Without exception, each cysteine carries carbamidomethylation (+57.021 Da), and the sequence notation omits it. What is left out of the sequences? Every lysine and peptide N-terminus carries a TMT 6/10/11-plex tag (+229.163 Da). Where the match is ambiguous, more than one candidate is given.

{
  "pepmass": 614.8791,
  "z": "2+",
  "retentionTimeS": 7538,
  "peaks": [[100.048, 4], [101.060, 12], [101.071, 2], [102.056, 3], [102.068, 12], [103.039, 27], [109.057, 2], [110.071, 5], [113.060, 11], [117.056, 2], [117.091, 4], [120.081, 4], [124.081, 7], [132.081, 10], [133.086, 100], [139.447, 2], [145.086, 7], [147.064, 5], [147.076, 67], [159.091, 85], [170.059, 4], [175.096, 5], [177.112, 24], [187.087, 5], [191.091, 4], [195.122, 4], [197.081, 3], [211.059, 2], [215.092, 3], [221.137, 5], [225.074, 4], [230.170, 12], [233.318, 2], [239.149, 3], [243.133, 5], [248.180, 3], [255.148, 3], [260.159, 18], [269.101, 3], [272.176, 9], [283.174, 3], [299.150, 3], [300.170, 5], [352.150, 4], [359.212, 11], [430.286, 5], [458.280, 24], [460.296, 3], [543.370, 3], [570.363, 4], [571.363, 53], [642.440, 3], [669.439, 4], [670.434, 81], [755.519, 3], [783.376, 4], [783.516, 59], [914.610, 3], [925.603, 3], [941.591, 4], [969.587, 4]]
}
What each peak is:
y1 +Q: 147.076
y2 +L: 260.159
b1 +E: 359.212
b2 +V: 458.280
b3 +L: 571.363
b4 +V: 670.434
b5 +L: 783.516
b6 +W: 969.587
y2-17: 243.133
a2: 430.286
a3: 543.370
a4: 642.440
a5: 755.519
int(LW-28): 272.176
int(LW): 300.170
imm Q: 101.071
imm E: 102.056
imm W: 159.091
intact tag: 230.170
Best candidate: EVLVLWLQ, probability 0.99
PTMs: only the fixed ones | Molecular formula: C57[13C]4H98N11[15N]O14 | Precursor error: +0.5 ppm | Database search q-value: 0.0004 | Termini: one end was not made by the enzyme | Order not fixed by the main ion series: none

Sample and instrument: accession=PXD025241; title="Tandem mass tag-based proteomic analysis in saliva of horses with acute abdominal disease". Sample source (organism): Equus caballus. The sample: material: saliva; mixed conditions: acute abdominal disease and healthy horses with pooled internal standard. Enzyme: trypsin. These spectra were measured on Q Exactive Plus.